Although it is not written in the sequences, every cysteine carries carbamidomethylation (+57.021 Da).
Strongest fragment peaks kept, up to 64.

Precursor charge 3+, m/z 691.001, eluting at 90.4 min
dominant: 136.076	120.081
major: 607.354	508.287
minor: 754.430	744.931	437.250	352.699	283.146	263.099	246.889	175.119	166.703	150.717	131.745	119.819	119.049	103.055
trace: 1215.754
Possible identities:
- FTVEGDATAFDYFVAYVR, probability 90%
Modified residues: none | Formula: C98H135N21O29 | Matched intensity: 76% | Bond coverage: 5 of 17 | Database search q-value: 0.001
Matched peaks: immonium F (120.081), immonium Y (136.076), y1 (175.119), y3 (437.250), y4 (508.287), y5 (607.354), y6 (754.430)

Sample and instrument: Experimental condition: material: cell pellet. Protease for the digest: trypsin. Measurements were performed with Q Exactive as the instrument.